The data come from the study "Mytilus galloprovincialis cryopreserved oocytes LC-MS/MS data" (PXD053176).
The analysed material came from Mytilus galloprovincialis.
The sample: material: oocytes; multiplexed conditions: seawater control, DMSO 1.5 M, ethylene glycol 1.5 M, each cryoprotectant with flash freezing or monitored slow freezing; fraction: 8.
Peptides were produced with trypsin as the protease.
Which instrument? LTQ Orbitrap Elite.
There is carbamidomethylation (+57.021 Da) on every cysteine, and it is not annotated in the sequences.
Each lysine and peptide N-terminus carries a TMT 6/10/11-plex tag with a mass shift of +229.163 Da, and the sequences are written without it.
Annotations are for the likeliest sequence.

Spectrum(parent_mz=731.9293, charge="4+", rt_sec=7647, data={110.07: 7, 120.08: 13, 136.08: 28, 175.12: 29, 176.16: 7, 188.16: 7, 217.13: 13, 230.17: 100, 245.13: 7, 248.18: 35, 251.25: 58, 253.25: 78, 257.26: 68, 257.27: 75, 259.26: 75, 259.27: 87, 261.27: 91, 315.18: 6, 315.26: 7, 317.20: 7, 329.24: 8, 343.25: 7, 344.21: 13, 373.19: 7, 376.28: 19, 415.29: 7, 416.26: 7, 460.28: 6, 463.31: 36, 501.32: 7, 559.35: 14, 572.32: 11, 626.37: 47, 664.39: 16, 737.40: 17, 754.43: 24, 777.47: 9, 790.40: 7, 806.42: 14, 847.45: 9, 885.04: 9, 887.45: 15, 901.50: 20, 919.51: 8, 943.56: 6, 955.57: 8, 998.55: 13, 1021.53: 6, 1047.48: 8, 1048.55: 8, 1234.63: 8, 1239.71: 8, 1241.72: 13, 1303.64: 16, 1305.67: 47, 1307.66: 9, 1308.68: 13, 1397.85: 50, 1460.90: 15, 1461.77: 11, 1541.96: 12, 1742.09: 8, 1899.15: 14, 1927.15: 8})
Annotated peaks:
376.28  y1
463.31  y2
626.37  y3
754.43  y4
901.50  y5
998.55  y6
329.24  b1
460.28  b2
559.35  b3
943.56  b6
1541.96  b9
885.04  b11^2+
1927.15  b13
737.40  y4-NH3
955.57  b13-NH3^2+
1899.15  a13
373.19  PFQ internal
120.08  imm F
136.08  imm Y
230.17  whole tag
Rank 1: VMVLRDQIKVQASPFQYSK
Probability: 99%
Calculated monoisotopic mass: 2923.6926 Da | Precursor mass error: -1.5 ppm | Explained intensity: 29% | Protein match: Vitellogenin (MGAL_10B083961, A0A8B6F3S5) | Location: 2379-2397 | Protein's organism: Mytilus galloprovincialis | Precursor neutral mass: 2923.688 Da | Residues the ladder does not order: L4-D6, Q7-K9, V10-Q11, A12-S13